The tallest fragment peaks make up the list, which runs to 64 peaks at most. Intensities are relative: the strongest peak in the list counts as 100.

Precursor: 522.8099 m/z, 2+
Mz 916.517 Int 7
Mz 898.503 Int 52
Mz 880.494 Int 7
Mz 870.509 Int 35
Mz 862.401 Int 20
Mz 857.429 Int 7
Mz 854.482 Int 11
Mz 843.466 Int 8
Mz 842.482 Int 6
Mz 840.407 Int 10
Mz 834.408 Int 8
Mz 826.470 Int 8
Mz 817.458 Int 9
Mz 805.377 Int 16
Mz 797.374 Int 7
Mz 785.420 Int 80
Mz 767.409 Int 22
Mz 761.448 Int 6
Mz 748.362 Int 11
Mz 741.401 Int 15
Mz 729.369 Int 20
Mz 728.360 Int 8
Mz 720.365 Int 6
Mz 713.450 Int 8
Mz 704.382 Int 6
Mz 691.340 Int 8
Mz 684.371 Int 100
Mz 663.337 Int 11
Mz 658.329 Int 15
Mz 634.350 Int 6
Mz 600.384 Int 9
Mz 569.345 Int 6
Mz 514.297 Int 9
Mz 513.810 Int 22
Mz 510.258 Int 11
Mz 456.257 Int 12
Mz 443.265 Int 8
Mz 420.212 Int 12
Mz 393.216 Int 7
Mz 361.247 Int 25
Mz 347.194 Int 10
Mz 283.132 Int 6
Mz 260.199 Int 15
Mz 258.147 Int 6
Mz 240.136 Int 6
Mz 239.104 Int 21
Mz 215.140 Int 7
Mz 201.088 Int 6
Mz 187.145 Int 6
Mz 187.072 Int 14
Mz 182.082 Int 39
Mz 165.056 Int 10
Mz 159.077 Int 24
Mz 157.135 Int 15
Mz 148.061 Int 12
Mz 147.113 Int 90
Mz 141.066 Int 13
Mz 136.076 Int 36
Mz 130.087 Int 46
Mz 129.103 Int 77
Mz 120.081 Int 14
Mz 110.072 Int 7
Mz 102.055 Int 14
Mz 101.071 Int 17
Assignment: AIRDIDTLK (confidence 99%)
Precursor error: +7.4 ppm; Backbone bonds with an ion: 6 of 8; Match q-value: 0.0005; Protein match: Uncharacterized protein (SAMN02745219_03542, A0A1M6MW30); Protein positions: 56-64; Stretches of unproven order: A1-R3
Matched peaks: y1 +K = 147.11, y2 +L = 260.20, y3 +T = 361.25, y6 +DID = 704.38, b4 = 456.26, b5 +I = 569.35, b6 +D = 684.37, b7 +T = 785.42, b7 2+ = 393.22, b8 +L = 898.50, y1-H2O = 129.10, y1-NH3 = 130.09, y7-H2O = 842.48, y7-NH3 = 843.47, b7-H2O = 767.41, b8-H2O = 880.49, a2 = 157.14, a8 = 870.51, prec-NH3 2+ = 514.30, int TL-CO = 187.15, int TL = 215.14

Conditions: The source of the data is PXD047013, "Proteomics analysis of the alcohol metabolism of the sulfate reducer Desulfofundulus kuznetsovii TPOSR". The biological source of the sample is Desulfofundulus sp. TPOSR. Sample details: strain: TPOSR (DSM 110707); genome: GCF_011393055.1; material: cells; time: mid-exponential phase. The peptides result from digestion with trypsin. These are HCD spectra acquired on Orbitrap Exploris 480.